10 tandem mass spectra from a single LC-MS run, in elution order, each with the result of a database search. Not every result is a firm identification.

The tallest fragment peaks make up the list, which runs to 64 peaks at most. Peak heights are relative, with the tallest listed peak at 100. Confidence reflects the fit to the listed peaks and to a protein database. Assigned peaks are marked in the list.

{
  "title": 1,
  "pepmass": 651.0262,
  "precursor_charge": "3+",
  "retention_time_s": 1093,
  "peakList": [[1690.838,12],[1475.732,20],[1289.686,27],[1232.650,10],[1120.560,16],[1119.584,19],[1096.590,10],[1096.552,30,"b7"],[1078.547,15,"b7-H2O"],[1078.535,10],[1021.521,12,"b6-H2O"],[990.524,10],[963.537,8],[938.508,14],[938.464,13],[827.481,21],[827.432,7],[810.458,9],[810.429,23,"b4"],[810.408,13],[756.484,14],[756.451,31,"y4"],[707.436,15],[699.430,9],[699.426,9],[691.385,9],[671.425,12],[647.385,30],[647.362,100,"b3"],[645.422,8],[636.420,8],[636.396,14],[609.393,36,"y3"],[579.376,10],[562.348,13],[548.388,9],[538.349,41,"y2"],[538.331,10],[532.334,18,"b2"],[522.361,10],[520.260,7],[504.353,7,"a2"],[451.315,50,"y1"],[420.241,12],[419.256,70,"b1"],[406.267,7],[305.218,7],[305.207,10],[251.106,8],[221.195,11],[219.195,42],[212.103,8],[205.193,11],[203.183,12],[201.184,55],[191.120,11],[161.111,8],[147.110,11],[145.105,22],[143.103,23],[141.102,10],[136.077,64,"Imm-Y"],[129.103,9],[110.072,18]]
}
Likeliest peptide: (+304.21)-NIDYQTGVFASK(+304.21) - 99%
Mods: an iTRAQ 8-plex tag on the N-terminus and an iTRAQ 8-plex tag on K12 | Monoisotopic mass: 1950.0672 Da | Share of listed intensity explained: 42%
Apparently also in the isolation window: (+304.21)-TVGHAGYELGADASGVVAGGAK(+304.21) (4+, m/z 649.60): b3 562.348, y3 579.376, y4 636.396, y5 707.436, b7 990.524, b9 1232.650, b12 1475.732

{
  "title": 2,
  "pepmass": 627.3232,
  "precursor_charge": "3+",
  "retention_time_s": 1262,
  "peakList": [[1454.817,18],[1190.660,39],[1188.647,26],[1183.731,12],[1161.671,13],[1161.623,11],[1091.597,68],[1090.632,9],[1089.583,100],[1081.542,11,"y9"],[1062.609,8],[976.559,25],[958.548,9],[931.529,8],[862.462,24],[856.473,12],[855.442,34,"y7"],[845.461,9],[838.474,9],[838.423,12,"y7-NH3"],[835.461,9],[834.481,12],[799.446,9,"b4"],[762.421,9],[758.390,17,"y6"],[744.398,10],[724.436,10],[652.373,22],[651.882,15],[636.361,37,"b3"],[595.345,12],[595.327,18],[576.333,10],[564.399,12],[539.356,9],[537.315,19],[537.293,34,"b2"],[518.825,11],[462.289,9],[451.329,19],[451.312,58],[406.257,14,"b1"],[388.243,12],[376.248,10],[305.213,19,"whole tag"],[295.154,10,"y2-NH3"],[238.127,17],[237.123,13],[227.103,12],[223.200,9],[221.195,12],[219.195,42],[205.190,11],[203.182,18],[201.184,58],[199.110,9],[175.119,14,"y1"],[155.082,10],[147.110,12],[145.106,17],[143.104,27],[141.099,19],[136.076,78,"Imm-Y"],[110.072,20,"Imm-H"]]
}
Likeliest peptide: (+304.21)-TMVYPEPGFELHR - 99%
Mods: an iTRAQ 8-plex tag on the N-terminus | Monoisotopic mass: 1878.9605 Da | Share of listed intensity explained: 24%

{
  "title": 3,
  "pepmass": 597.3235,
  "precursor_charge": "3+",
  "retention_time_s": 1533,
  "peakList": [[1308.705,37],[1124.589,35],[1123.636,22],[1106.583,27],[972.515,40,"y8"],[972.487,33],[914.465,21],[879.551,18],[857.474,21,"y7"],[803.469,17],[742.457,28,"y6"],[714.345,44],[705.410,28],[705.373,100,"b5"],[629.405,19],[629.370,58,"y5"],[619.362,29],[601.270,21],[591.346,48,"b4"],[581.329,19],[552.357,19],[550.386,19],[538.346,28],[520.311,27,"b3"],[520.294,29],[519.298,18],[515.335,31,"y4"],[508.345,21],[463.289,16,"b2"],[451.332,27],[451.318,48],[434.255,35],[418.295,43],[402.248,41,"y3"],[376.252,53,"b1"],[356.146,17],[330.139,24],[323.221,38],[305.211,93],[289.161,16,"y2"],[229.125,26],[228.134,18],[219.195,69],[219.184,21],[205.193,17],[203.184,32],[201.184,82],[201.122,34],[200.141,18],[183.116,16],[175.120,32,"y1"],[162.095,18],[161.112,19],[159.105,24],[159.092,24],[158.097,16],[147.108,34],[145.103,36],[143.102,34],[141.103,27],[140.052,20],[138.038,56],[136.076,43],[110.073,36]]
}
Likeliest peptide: (+304.21)-ASGANLDDLNLINR - 99%
Mods: an iTRAQ 8-plex tag on the N-terminus | Monoisotopic mass: 1788.9637 Da | Share of listed intensity explained: 25%

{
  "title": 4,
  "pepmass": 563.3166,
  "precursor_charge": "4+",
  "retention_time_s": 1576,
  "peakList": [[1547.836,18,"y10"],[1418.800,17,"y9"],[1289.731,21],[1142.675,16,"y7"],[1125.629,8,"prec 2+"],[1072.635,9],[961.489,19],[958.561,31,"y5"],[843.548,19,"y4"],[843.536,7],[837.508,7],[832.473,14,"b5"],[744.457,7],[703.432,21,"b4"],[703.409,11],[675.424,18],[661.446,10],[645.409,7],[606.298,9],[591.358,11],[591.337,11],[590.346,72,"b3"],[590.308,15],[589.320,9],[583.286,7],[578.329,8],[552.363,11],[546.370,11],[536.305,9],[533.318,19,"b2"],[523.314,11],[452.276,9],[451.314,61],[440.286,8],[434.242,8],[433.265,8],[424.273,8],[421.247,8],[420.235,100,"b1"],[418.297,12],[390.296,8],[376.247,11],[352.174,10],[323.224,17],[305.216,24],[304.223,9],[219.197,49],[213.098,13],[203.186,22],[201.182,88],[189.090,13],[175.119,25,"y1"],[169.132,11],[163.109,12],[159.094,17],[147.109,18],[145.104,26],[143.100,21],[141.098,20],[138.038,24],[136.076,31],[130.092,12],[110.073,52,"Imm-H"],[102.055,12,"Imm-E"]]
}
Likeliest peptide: (+304.21)-DLGLEEFALDVHK(+304.21)R - 99%
Mods: an iTRAQ 8-plex tag on the N-terminus and an iTRAQ 8-plex tag on K13 | Monoisotopic mass: 2249.2629 Da | Share of listed intensity explained: 34%

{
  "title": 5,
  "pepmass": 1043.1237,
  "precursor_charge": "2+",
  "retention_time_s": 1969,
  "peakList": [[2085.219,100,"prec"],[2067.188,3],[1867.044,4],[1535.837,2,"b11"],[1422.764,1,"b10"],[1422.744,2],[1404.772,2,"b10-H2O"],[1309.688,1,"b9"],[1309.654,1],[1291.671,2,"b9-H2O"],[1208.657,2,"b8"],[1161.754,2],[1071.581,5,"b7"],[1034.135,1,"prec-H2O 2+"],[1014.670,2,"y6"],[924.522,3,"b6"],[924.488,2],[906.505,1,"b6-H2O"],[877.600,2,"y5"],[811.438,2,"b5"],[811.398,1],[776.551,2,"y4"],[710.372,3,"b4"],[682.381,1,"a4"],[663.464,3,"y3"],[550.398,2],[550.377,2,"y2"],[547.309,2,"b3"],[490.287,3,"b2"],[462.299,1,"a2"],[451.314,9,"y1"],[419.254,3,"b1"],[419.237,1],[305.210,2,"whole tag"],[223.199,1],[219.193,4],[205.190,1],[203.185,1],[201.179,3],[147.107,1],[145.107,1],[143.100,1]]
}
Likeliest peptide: (+304.21)-NAGYTIFHTLIVK(+304.21) - 99%
Mods: an iTRAQ 8-plex tag on the N-terminus and an iTRAQ 8-plex tag on K13 | Monoisotopic mass: 2084.2244 Da | Share of listed intensity explained: 83%

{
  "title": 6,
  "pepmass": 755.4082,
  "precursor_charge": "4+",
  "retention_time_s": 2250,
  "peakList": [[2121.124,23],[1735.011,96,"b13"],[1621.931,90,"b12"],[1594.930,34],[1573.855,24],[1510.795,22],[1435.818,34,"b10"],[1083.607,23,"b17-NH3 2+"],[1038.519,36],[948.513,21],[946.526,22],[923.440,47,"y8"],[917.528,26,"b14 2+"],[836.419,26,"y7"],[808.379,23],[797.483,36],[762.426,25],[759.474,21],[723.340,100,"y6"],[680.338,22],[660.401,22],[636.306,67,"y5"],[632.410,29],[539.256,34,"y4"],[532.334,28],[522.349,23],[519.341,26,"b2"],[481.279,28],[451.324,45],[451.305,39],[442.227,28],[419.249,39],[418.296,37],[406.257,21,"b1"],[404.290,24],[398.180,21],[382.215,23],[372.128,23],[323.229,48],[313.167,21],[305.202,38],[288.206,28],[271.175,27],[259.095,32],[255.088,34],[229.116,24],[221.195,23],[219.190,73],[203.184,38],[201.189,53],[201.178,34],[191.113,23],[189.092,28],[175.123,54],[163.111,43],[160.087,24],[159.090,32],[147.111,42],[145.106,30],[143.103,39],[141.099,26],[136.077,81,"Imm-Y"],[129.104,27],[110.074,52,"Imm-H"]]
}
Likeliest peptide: (+304.21)-TLIGHQIRPDSVLVFDSLSPSNYR - 90%
Mods: an iTRAQ 8-plex tag on the N-terminus | Monoisotopic mass: 3017.6241 Da | Share of listed intensity explained: 32%

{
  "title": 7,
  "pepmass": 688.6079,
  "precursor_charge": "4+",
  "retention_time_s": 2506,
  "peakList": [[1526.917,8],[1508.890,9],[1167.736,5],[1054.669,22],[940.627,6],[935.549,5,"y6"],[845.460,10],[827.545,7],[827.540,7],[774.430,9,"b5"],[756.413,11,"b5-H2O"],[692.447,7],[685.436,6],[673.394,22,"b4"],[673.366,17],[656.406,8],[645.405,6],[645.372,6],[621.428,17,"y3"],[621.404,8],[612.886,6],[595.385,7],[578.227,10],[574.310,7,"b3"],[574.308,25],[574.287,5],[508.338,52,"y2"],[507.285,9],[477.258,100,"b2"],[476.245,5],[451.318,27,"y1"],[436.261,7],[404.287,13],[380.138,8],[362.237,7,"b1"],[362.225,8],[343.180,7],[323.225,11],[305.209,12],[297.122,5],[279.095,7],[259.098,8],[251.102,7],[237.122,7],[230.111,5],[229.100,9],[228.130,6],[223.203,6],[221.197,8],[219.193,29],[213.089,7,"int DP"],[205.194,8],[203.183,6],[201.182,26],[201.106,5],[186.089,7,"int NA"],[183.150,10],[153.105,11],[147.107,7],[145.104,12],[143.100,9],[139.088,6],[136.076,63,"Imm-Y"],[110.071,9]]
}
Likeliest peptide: (+304.21)-GDPVTQTSATYDYLENALGK(+304.21) - 90%
Mods: an iTRAQ 8-plex tag on the N-terminus and an iTRAQ 8-plex tag on K20 | Monoisotopic mass: 2750.4224 Da | Share of listed intensity explained: 42%

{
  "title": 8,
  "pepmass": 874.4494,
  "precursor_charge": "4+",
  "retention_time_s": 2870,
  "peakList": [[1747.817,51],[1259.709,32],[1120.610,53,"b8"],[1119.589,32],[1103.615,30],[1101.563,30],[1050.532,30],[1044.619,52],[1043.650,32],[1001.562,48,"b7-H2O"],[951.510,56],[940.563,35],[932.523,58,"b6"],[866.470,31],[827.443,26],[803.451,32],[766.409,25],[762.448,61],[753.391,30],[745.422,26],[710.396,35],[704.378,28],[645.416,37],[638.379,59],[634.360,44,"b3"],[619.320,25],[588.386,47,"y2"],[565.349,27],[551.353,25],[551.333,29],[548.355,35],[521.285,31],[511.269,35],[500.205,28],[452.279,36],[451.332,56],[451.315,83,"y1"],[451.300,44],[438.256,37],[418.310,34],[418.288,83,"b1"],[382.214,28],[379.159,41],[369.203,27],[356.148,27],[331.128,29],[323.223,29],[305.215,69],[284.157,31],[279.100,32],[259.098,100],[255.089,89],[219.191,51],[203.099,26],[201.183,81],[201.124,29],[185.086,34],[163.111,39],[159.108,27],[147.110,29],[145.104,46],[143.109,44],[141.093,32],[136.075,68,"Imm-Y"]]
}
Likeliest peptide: (+304.21)-ISEQLGSTVTNDYDYVFSENGLVAHK(+304.21) - 60%; alternatively other - 40%

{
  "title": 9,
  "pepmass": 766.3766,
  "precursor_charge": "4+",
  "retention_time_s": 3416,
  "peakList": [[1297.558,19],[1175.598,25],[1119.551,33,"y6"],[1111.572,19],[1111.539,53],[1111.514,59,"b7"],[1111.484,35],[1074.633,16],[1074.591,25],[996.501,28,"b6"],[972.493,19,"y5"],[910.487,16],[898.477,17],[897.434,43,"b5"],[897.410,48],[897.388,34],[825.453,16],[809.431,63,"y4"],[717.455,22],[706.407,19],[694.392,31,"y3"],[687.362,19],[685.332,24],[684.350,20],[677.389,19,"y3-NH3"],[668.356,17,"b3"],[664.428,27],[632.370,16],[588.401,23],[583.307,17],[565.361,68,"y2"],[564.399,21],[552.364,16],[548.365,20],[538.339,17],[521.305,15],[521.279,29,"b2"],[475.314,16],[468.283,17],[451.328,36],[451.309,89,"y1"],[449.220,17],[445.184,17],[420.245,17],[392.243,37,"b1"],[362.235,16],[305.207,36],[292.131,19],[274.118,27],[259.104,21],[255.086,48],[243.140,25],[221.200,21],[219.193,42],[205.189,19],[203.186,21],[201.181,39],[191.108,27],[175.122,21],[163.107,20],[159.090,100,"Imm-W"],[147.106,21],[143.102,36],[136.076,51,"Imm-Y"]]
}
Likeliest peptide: (+304.21)-SEFNDVDWLESGFLFYDENK(+304.21) - 99%
Mods: an iTRAQ 8-plex tag on the N-terminus and an iTRAQ 8-plex tag on K20 | Monoisotopic mass: 3061.4807 Da | Share of listed intensity explained: 37%

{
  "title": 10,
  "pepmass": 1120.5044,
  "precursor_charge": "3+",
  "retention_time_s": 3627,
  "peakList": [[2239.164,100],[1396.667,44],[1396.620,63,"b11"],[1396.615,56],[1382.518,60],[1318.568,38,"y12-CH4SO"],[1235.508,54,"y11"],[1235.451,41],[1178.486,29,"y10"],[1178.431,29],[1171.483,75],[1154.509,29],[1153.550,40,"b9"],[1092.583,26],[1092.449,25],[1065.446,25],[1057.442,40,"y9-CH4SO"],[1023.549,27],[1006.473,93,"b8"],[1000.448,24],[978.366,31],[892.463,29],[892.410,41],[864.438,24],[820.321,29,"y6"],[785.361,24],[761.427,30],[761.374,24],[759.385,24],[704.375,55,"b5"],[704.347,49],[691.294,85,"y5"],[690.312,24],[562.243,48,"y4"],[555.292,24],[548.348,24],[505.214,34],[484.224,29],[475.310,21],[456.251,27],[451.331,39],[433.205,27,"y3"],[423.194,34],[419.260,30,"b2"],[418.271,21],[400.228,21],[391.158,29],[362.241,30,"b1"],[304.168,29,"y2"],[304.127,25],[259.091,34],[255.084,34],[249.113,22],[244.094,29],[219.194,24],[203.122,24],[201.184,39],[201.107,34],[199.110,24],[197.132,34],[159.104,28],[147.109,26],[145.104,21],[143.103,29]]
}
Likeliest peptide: (+304.21)-GGPGMGMNFQDIFSSFFGGGPM(+15.99)EEEEER - 90%
Mods: an iTRAQ 8-plex tag on the N-terminus and oxidation on M22 | Monoisotopic mass: 3358.4524 Da | Share of listed intensity explained: 30%

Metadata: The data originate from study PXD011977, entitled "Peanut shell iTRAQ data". Species: Arachis hypogaea. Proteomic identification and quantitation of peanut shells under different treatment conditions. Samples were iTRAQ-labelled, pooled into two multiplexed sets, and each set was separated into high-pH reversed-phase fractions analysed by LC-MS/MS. Sample conditions: run type: fraction series; material: shell; extract: high-pH reversed-phase peptide fraction; itraq channels: mixed treatment conditions. Digestion protease: trypsin. Mass spectrometer used: TripleTOF 5600.